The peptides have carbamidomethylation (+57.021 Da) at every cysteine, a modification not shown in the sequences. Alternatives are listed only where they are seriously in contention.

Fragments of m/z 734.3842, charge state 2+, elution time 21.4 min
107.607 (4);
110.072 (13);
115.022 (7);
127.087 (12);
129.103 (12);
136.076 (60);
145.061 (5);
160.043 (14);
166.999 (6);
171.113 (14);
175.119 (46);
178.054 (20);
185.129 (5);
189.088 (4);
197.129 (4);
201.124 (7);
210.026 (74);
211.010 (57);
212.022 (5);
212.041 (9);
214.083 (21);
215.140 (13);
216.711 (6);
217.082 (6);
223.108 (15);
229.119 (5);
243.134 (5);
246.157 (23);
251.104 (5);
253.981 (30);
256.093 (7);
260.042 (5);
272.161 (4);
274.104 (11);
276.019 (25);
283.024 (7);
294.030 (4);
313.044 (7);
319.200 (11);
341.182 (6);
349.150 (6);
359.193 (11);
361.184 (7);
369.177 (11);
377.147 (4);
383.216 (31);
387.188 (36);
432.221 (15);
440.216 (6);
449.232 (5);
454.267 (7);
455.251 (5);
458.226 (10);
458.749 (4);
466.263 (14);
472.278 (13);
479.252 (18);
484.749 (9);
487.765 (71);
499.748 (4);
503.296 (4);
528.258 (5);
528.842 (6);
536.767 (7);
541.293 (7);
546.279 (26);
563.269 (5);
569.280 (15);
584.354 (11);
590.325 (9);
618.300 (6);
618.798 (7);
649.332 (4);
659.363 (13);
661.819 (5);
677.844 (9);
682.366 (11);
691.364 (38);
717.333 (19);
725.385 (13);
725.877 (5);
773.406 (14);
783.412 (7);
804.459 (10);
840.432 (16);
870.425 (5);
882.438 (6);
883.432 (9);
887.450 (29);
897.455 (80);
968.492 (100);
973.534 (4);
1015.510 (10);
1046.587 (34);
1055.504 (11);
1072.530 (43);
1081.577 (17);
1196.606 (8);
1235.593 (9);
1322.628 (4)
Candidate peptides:
- IGTDIAGGTIHAGER [99%]
Calculated mass: 1466.7478 Da
Mass error: +4.1 ppm
Bonds covered: 13 of 14
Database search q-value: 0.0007
From protein: Putative Orotate phosphoribosyltransferase (Modular protein) (NITINOP_0950, A0A0S4KPK5)
Order not fixed by the main ion series: G13-E14
Matched peaks:
110.07: H immonium
171.11: b2
175.12: y1
256.09: int GTD-H2O
272.16: b3
274.10: int GTD
359.19: a4
361.18: y3
369.18: b4-H2O
387.19: b4
432.22: y4
449.23: y9++
484.75: y10++
541.29: y11++
569.28: y5
649.33: y13++
677.84: y14++
682.37: y6
725.88: p-NH3++
783.41: y7
840.43: y8
897.46: y9
968.49: y10
1081.58: y11
1196.61: y12

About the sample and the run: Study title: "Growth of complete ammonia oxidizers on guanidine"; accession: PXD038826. Source organism: Candidatus Nitrospira inopinata. Enzymatic digestion was performed using trypsin. The spectra come from Q Exactive HF, and fragmentation was by HCD.